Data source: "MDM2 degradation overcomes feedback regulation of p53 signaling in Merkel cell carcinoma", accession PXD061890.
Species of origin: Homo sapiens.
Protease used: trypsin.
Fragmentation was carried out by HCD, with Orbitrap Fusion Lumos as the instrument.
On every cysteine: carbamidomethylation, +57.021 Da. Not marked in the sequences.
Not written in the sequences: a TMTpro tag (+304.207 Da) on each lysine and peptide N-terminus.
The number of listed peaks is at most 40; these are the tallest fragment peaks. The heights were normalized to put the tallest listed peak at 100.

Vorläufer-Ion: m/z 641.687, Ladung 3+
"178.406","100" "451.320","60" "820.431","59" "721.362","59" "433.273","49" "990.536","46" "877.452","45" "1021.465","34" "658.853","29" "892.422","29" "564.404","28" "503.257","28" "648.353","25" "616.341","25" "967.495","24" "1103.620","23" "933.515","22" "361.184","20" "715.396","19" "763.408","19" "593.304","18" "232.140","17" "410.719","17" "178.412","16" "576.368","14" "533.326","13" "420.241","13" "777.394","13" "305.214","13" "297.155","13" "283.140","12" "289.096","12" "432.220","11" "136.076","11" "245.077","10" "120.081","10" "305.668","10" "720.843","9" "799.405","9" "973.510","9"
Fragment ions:
232.140,y2
361.184,y3
432.220,y4
503.257,y5
616.341,y6
763.408,y7
877.452,y8
990.536,y9
1103.620,y10
433.273,b1
593.304,b2
721.362,b3
820.431,b4
933.515,b5
973.510,y9-NH3
289.096,CQ internal
120.081,immonium F
305.214,cleaved tag
Match: QCQVILNFLAAEGR
Chance of being right: 99%
Explained intensity: 49% | Bond coverage: 12 of 13 | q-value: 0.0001 | Protein: Ubiquitin carboxyl-terminal hydrolase 34 (USP34, Q70CQ2) | Position in protein: 390-403 | Taxon: Homo sapiens | Observed mass: 1922.039 Da | Order taken from the database: G13-R14